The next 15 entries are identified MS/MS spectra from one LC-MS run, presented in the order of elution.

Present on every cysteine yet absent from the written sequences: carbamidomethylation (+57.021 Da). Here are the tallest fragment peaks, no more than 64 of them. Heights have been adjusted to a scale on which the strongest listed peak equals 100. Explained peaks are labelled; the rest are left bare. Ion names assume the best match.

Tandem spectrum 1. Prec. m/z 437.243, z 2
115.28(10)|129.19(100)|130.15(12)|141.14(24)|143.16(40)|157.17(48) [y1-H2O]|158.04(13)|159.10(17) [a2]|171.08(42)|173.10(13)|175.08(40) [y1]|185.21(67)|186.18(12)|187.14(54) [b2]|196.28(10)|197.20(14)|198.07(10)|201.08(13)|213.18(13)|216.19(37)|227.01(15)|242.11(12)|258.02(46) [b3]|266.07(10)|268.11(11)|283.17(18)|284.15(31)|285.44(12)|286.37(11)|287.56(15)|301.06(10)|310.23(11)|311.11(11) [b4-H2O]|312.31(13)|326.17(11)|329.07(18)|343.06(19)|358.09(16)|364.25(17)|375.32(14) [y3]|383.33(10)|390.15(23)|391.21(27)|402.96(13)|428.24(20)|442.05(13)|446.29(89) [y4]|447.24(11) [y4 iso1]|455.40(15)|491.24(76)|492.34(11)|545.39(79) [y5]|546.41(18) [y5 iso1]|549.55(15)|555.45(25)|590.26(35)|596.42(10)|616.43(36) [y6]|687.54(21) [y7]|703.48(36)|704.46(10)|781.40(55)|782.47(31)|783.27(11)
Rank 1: ADAAVALSR, 0.99
Explained intensity: 30% | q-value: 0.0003 | Protein: Aspartate carbamoyltransferase catalytic subunit (pyrB, A9W737) | Location: 32-40 | Protein's organism: Methylorubrum extorquens | Stretches of unproven order: A1-D2, L7-S8

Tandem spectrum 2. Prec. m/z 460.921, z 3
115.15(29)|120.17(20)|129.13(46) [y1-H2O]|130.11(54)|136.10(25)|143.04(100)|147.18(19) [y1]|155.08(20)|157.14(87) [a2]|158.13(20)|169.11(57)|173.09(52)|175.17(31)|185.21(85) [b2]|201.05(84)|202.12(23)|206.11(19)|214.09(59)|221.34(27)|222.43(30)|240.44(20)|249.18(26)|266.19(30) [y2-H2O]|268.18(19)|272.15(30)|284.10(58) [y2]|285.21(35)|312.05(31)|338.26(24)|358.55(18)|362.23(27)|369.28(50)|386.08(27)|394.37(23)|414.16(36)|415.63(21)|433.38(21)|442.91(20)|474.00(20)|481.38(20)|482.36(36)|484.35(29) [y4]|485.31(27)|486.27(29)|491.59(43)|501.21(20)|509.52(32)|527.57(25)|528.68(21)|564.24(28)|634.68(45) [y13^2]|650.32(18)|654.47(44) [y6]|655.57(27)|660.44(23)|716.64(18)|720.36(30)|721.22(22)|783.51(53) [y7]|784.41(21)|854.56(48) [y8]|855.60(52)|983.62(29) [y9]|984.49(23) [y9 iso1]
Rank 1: IAAAAEAEGITVHK, 0.99
Explained intensity: 27% | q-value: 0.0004 | Protein: S-methyl-5'-thioadenosine phosphorylase (mtnP, A0AAX3WB10) | Location: 141-154 | Protein's organism: Methylorubrum extorquens | Stretches of unproven order: G9-I10, T11-V12

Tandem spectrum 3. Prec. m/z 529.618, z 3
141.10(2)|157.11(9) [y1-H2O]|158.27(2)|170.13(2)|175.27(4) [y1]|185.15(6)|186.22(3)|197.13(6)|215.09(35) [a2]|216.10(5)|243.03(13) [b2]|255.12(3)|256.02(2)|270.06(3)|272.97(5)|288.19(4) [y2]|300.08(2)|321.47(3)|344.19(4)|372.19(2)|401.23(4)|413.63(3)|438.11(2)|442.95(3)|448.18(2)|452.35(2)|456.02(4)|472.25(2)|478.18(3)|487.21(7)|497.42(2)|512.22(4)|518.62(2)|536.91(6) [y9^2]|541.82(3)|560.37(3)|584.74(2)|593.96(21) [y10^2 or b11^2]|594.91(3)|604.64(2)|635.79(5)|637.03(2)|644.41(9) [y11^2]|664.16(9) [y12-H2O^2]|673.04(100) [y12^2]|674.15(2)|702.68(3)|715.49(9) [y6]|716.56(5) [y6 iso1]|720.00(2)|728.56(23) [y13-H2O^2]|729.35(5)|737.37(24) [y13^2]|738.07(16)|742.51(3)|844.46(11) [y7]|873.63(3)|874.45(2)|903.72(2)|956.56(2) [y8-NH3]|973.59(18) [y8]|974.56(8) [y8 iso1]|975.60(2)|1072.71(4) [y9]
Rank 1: LEGTNVEEGKEIIR, 0.99
Explained intensity: 67% | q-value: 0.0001 | Protein: Succinate--CoA ligase [ADP-forming] subunit beta (sucC, A0A1S1P7B2) | Location: 359-372 | Protein's organism: Methylorubrum extorquens | Stretches of unproven order: T4-N5, G9-I12

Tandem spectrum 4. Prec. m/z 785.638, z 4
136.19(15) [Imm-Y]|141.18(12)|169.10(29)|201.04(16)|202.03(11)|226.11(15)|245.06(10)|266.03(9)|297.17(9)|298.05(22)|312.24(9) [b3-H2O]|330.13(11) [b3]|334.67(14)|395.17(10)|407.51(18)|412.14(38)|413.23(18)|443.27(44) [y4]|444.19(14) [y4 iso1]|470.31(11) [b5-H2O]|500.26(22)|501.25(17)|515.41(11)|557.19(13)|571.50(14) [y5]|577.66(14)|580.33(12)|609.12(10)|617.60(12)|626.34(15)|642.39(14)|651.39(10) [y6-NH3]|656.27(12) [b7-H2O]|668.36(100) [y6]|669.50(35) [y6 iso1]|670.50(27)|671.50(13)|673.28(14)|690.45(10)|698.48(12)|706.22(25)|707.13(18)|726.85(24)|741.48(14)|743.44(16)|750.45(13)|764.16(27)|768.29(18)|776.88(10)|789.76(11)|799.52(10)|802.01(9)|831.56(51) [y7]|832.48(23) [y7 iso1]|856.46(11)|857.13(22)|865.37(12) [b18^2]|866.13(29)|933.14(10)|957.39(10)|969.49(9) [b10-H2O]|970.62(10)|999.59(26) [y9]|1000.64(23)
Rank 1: EVTTGSVNKAPSSNSGNVPAENPAYPQPAQK, 0.90
Explained intensity: 34% | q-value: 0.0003 | Stretches of unproven order: E1-T3, T4-V18, P19-N22, P23-A24, P28-K31

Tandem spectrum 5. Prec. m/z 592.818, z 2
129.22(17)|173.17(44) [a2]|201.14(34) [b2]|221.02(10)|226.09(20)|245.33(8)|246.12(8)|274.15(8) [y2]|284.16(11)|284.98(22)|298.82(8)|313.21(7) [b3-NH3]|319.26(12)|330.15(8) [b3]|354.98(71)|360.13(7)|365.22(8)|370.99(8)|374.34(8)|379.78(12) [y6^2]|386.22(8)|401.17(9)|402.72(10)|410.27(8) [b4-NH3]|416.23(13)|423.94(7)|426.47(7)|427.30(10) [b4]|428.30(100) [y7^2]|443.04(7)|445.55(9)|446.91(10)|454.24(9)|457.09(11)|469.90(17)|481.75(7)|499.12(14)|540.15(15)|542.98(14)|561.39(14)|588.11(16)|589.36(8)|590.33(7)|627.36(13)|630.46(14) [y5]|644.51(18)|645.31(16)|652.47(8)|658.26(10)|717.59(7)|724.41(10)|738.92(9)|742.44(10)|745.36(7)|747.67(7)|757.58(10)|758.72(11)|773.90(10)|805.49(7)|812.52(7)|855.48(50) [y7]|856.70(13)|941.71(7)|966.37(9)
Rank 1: SLEPQQDIVR, 0.95
Explained intensity: 32% | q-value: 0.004 | Stretches of unproven order: S1-L2, Q6-I8, V9-R10

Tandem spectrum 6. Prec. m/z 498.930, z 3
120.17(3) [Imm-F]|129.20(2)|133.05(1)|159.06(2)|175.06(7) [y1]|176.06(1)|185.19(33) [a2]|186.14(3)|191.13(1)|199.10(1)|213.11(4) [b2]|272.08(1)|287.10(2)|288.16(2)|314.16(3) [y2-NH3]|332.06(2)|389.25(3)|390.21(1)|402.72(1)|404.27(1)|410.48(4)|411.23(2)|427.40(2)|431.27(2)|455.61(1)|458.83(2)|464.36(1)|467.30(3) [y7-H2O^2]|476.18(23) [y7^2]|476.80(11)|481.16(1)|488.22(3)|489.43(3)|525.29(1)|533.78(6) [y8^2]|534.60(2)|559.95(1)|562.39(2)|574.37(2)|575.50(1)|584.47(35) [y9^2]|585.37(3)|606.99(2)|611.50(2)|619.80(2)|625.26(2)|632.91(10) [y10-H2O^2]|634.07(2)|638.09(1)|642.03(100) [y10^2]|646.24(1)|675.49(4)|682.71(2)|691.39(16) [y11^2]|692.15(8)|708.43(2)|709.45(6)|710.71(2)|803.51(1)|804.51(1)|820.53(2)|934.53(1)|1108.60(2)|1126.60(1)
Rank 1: LVDTDMQTFIRR, 0.99
Explained intensity: 68% | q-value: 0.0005 | Protein: 30S ribosomal protein S1 (rpsA, A0A1S1P200) | Location: 479-490 | Protein's organism: Methylorubrum extorquens | Stretches of unproven order: M6-R11

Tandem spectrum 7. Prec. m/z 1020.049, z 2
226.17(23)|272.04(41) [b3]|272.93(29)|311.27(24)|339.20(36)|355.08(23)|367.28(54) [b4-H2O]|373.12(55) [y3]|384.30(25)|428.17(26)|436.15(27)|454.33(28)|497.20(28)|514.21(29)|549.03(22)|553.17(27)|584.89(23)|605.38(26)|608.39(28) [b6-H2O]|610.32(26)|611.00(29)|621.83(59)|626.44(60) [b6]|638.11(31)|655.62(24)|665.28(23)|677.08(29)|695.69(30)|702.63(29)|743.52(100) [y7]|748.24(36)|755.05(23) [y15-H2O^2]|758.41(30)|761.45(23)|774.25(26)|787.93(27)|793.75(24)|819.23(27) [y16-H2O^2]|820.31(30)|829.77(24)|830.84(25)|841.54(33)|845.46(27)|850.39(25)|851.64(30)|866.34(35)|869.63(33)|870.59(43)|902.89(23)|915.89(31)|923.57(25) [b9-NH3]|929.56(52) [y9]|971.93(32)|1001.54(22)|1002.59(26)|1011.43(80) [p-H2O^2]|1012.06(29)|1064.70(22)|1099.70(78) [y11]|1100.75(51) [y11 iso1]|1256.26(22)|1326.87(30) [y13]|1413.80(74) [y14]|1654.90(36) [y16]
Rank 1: EAAIQLSNIAVADANGKPTR, 0.90
Explained intensity: 38% | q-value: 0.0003 | Protein: Large ribosomal subunit protein uL24 (rplX, A9W4S9) | Location: 61-80 | Protein's organism: Methylorubrum extorquens | Stretches of unproven order: E1-A3, Q5-L6, N8-I9, A10-V11, A12-D13, A14-K17, P18-R20

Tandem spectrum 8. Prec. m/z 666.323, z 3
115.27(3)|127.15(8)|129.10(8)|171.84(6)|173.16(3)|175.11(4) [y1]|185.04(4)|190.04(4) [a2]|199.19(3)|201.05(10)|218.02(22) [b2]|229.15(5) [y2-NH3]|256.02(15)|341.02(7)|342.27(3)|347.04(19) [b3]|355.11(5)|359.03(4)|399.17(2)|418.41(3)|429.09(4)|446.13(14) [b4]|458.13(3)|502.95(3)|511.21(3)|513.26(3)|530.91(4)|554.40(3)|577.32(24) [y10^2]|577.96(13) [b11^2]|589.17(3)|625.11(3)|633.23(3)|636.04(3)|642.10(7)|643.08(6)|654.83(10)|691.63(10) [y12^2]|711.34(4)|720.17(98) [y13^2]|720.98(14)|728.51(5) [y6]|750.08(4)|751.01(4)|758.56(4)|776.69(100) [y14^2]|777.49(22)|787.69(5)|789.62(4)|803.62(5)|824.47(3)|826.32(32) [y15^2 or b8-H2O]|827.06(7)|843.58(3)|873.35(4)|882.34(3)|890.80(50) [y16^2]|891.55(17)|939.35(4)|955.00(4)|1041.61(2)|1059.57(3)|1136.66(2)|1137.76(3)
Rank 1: GCEVIGVEPGRDYATFAR, 0.99
Explained intensity: 61% | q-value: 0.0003 | Stretches of unproven order: G1-C2, V7-E8, P9-R11, Y13-A17

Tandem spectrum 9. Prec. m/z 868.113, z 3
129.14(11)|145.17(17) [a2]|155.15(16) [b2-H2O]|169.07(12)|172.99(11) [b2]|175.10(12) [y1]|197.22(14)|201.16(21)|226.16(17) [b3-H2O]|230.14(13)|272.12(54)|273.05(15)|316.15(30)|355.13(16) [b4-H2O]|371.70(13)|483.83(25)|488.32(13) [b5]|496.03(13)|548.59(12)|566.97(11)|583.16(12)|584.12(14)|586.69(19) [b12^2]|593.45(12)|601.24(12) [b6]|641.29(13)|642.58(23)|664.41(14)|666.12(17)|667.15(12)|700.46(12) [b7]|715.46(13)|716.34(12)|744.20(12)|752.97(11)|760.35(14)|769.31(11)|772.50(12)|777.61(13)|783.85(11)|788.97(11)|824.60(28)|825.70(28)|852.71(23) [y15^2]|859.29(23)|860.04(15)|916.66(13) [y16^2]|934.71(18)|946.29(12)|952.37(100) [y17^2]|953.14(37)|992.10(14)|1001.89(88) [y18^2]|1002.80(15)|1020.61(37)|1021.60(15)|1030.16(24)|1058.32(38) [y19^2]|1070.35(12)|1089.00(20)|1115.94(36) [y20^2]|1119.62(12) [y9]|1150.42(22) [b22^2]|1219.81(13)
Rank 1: ATAEDLVAQDGTVIVKTNETIEER, 0.99
Explained intensity: 38% | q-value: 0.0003 | Protein: DNA-directed RNA polymerase subunit beta' (rpoC, A9W8N9) | Location: 849-872 | Protein's organism: Methylorubrum extorquens | Stretches of unproven order: A1-T2, A3-E4, D10-T12, V13-V15, K16-E22

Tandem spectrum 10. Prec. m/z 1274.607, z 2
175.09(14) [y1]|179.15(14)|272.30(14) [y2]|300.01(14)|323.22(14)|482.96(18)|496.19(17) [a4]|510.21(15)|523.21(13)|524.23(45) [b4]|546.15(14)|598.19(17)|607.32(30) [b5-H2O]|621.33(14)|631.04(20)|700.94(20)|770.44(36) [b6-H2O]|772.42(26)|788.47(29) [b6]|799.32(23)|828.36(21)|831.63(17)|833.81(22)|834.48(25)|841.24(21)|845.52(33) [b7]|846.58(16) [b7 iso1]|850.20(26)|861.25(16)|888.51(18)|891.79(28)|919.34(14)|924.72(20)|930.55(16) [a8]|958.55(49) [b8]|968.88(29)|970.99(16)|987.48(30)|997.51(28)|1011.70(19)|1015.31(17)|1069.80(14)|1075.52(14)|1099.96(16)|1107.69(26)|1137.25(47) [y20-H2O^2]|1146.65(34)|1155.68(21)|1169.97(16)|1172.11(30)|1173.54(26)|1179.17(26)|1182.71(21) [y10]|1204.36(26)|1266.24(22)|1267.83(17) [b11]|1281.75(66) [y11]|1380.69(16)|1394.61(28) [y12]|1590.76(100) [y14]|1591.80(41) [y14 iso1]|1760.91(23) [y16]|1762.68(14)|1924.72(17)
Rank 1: AWHETYGLPVLVTNCSNNYGPR, 0.90
Explained intensity: 42% | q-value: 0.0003 | Stretches of unproven order: A1-E4, T5-Y6, P9-V10, T13-G20

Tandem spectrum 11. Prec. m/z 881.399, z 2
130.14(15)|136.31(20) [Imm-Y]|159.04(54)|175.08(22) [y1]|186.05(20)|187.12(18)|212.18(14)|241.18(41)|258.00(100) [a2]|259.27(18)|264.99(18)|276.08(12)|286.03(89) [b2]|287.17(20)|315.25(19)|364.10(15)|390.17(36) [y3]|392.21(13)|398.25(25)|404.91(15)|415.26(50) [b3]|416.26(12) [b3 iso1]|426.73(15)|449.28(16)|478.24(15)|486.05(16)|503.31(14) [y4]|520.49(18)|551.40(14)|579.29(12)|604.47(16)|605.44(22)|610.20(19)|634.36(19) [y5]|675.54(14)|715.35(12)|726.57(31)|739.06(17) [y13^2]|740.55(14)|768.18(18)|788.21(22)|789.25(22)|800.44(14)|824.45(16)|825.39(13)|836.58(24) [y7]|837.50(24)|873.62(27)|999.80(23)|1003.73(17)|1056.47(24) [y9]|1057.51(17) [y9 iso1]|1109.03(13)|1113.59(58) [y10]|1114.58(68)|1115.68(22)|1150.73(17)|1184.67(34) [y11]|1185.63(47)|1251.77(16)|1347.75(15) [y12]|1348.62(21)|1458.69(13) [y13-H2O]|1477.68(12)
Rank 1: WVEYAGGYSDMLSQR, 0.99
Explained intensity: 37% | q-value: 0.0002 | Stretches of unproven order: W1-V2, G7-Y8, S9-D10, S13-Q14

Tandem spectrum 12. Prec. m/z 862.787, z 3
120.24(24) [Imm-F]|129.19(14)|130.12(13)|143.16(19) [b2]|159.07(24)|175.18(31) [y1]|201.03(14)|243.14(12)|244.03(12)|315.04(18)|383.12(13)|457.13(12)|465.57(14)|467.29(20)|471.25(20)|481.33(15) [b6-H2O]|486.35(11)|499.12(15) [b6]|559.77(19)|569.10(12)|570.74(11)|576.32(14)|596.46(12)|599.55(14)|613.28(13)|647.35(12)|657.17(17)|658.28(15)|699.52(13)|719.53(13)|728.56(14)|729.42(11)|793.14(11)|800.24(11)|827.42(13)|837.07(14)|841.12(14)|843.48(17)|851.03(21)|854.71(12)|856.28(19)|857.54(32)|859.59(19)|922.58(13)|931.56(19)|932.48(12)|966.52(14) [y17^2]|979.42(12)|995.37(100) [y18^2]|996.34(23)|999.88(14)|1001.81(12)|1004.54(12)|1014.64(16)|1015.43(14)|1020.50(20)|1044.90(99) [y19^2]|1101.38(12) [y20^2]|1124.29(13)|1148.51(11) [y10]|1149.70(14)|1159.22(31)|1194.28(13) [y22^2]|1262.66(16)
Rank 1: AAGADIVGAEDLLEIVQGGKIEFDR, 0.90
Explained intensity: 30% | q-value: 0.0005 | Protein: Large ribosomal subunit protein uL1 (rplA, A9W8M1) | Location: 89-113 | Protein's organism: Methylorubrum extorquens | Stretches of unproven order: A4-D5, A9-I15, V16-D24

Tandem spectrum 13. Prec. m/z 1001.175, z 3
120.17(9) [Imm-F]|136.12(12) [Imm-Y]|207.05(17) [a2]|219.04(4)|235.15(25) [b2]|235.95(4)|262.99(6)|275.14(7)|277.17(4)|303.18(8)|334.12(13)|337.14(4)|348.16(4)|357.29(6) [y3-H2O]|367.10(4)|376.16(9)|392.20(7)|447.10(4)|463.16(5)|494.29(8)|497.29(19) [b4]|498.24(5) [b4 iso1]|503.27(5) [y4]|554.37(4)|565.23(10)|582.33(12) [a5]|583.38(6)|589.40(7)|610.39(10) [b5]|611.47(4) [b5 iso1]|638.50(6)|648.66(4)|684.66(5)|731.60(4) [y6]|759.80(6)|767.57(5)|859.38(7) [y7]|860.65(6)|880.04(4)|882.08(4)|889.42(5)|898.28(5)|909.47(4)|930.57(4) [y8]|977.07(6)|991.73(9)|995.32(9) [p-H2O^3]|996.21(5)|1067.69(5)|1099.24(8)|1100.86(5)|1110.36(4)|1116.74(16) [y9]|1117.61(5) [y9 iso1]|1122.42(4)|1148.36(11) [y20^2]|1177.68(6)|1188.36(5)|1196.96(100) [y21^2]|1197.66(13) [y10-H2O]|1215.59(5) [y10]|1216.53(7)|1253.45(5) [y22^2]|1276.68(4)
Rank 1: YAFDLPPSLVHQEFAAVWAQVEQDLK, 0.90
Explained intensity: 56% | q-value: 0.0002 | Protein: Trigger factor (tig, A9W5F4) | Location: 308-333 | Protein's organism: Methylorubrum extorquens | Stretches of unproven order: Y1-A2, F3-D4, P7-A16, V21-E22, Q23-K26

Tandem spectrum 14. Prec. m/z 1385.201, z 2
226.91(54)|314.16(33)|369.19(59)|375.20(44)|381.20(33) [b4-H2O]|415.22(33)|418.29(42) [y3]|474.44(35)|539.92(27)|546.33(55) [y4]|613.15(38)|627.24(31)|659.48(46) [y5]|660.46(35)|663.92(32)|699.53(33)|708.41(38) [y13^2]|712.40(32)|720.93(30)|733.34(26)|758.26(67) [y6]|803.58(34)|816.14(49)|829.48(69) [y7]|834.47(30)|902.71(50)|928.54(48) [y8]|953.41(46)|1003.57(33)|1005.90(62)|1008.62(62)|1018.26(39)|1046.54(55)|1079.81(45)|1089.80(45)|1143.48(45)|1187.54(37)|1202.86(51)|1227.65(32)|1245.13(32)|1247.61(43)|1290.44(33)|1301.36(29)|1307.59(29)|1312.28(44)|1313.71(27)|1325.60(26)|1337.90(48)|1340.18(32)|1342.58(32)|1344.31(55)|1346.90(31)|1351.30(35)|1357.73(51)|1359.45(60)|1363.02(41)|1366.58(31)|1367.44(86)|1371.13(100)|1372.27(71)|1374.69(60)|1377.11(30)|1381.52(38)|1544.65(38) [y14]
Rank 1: IIATVDDLEALAEDDAADVAVLQGWR, 0.90
Explained intensity: 16% | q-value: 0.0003 | Protein: Ribonuclease D (rnd, A0A2N9AQ72) | Location: 328-353 | Protein's organism: Methylorubrum extorquens | Stretches of unproven order: I1-A12, D14-D18, G24-R26

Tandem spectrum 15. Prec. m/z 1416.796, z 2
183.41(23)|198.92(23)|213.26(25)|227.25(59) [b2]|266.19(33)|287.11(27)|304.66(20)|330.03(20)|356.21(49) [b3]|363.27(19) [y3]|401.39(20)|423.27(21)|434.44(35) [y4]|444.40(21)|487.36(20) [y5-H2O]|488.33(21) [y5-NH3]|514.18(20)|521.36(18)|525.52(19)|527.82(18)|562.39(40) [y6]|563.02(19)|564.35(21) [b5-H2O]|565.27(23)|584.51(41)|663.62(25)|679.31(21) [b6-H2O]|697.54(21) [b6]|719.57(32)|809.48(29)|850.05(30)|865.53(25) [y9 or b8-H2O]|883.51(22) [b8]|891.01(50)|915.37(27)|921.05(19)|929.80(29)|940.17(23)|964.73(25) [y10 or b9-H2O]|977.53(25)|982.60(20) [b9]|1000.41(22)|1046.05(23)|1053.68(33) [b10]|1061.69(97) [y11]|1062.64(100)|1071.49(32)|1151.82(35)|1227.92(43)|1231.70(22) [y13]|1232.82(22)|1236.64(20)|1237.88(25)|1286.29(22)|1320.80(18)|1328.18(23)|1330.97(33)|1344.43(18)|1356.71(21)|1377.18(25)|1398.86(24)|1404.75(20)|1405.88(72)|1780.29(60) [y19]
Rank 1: LLELLDEGVAPPAAVIGIPVGFVGAAESK, 0.99
Explained intensity: 32% | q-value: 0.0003 | Stretches of unproven order: L4-D6, E7-G8, P11-I16, G17-I18, P19-V23, G24-A25, E27-K29

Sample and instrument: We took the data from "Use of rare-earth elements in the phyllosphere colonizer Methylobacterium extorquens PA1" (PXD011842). Organism(s): Methylorubrum extorquens PA1. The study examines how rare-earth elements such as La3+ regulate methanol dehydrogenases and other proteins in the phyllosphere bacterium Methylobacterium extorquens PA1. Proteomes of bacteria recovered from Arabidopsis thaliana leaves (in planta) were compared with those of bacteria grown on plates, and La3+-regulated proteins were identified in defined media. Conditions of this sample: strain: PA1; material: bacterial cells. Protease for the digest: trypsin. Which instrument and fragmentation? Orbitrap Fusion and HCD. Low-resolution MS/MS; allow 0.5 m/z on fragment masses.